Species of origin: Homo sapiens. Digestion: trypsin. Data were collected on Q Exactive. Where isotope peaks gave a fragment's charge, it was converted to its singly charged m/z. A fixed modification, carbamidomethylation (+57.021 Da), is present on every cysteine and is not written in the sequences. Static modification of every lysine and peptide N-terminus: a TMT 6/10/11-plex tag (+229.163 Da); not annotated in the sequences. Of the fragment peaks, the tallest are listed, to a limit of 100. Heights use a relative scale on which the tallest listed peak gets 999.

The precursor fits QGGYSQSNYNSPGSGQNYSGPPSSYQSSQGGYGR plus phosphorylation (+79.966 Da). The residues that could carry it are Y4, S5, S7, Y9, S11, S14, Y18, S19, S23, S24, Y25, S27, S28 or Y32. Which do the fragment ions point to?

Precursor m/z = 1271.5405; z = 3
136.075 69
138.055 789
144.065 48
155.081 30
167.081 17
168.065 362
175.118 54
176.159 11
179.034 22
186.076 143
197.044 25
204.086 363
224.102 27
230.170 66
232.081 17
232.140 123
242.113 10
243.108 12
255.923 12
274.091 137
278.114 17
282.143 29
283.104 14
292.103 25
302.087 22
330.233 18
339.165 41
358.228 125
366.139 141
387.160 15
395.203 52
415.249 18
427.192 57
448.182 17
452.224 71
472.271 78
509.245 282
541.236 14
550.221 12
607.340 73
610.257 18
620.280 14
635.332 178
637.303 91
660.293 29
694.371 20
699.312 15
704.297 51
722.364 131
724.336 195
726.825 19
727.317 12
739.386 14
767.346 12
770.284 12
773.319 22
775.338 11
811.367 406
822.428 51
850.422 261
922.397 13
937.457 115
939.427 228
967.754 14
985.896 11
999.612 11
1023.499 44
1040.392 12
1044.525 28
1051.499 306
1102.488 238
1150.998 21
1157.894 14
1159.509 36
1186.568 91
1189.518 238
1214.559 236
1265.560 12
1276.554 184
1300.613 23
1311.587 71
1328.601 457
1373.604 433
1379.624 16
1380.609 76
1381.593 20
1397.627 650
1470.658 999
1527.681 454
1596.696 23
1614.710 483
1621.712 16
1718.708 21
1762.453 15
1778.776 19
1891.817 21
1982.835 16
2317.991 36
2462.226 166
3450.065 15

The residue carrying it is S11: QGGYSQSNYNS(+79.97)PGSGQNYSGPPSSYQSSQGGYGR. A fit to b9 at 1214.559 and b10 at 1328.601 is obtained with S11 and not with Y9. Compatible with y23 2+ at 1159.509 and y23 at 2317.991: S11. Not compatible: S14. For b8 at 1051.499, b9 at 1214.559 and b10 at 1328.601, S11 gives a match and placement on S7 gives none.

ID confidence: 0.99
Peak annotations: y14 = 1470.658 | b11-H3PO4 = 1397.627 | y16 = 1614.710 | b10 = 1328.601 | y15 = 1527.681 | y13 = 1373.604 | y8 = 811.367 | b8 = 1051.499 | y5 = 509.245 | b6 = 850.422 | y11 = 1189.518 | y10 = 1102.488 | b9 = 1214.559 | y9 = 939.427 | y7 = 724.336 | y12 = 1276.554 | b4 = 635.332 | b5 = 722.364 | b1 = 358.228 | y2 = 232.140 | b7 = 937.457 | y6 = 637.303 | a9 = 1186.568 | b3 = 472.271 | a4 = 607.340 | y4 = 452.224 | b10-NH3 = 1311.587 | imm Y = 136.075 | cleaved tag = 230.170 | int. PGSGQ = 427.192 | y1 = 175.118 | y3 = 395.203 | a6 = 822.428 | a8 = 1023.499 | int. SGPP = 339.165 | y23 2+ = 1159.509 | y23 = 2317.991 | int. PG = 155.081 | int. PPS = 282.143 | int. PPSSYQ = 660.293 | int. PGS-H2O = 224.102 | y16-H2O = 1596.696 | a10 = 1300.613 | b14-H2O = 1718.708 | y23-NH3 2+ = 1150.998 | y18 = 1891.817 | a5 = 694.371 | y14-H2O 2+ = 726.825 | b2 = 415.249 | a1 = 330.233 | int. NY = 278.114 | int. SGQN = 387.160 | int. PGSGQN = 541.236 | y6-NH3 = 620.280 | y9-NH3 = 922.397 | y14-NH3 2+ = 727.317 | int. QN = 243.108 | int. PGS = 242.113